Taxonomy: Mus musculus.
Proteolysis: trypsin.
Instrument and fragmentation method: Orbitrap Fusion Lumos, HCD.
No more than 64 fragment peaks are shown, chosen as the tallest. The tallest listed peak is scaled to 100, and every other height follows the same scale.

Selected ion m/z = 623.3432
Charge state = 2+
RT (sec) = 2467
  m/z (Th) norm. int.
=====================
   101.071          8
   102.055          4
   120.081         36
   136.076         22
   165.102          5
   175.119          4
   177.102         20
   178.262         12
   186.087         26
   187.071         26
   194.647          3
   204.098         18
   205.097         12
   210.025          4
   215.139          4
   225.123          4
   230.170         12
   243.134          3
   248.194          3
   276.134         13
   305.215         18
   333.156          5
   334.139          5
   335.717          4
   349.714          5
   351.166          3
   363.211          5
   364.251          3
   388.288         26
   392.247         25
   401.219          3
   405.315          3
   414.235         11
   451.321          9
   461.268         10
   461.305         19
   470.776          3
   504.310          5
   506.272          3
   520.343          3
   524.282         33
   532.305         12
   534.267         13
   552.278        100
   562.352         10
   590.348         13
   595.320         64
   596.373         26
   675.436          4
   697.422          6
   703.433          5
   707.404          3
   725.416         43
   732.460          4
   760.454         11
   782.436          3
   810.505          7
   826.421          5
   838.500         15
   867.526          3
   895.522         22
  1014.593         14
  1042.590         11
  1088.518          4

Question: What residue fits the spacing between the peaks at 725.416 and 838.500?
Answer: The match is leucine or isoleucine (L/I): gap 113.084, residue mass 113.084.

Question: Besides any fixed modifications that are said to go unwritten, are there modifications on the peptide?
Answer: Yes. To be listed: a TMTpro tag on K2.

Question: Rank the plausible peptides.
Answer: YK(+304.21)ELGFQG 99%

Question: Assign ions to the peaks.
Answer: immonium Q = 101.071; immonium E = 102.055; immonium F = 120.081; immonium Y = 136.076; y2-H2O = 186.087; y2-NH3 = 187.071; y2 = 204.098; cleaved tag = 305.215; y3-H2O = 333.156; y3-NH3 = 334.139; y3 = 351.166; b2 = 596.373; int. K(+304.21)EL = 675.436; a3 = 697.422; b3-H2O = 707.404; b3 = 725.416; int. K(+304.21)ELG = 732.460; a4 = 810.505; b4 = 838.500; a5 = 867.526; b5 = 895.522; a6 = 1014.593; b6 = 1042.590

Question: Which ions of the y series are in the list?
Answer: y2 and y3.

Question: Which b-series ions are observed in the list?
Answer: b2, b3, b4, b5 and b6.

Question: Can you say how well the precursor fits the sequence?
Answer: The calculated value is m/z 623.3436, and the resulting error is -0.6 ppm.

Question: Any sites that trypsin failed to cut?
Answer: 1 missed, following K2.